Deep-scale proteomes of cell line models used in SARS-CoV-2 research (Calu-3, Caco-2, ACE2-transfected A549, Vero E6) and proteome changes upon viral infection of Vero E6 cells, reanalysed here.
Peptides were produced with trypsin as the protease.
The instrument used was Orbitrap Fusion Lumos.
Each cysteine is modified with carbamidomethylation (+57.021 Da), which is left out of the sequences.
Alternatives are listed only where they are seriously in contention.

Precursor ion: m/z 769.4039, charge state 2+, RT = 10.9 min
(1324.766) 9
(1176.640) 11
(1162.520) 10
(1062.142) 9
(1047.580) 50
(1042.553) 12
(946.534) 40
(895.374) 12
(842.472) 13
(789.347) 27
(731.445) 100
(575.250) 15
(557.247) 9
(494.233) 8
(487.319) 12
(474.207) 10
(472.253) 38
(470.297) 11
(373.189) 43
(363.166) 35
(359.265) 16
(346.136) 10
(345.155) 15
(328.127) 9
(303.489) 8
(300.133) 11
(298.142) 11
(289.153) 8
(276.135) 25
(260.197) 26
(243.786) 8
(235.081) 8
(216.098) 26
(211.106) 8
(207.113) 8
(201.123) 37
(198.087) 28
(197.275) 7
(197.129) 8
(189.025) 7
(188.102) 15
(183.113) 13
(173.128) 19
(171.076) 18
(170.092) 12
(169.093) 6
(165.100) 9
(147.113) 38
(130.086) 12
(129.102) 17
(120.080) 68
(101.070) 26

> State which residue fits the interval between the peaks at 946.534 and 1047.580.
Gap: 101.046 | Match: threonine (T) | Residue mass: 101.048

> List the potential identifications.
QSFQTSQPFQVLK (almost certain, 99%)

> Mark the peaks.
a1 101.070 | immonium F 120.080 | y1-H2O 129.102 | y1-NH3 130.086 | y1 147.113 | a2 188.102 | b2-H2O 198.087 | b2 216.098 | y2 260.197 | FQ internal 276.135 | b3-H2O 345.155 | b3-NH3 346.136 | y3 359.265 | b3 363.166 | QPF internal 373.189 | y4-NH3 470.297 | PFQV internal 472.253 | y4 487.319 | b5-NH3 575.250 | y6 731.445 | b7-H2O 789.347 | y7-NH3 842.472 | y8 946.534 | y9 1047.580 | b10-NH3 1162.520

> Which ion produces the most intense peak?
The peak at m/z 731.445 comes from y6, that is, the last 6 residues (PFQVLK), charge 1+.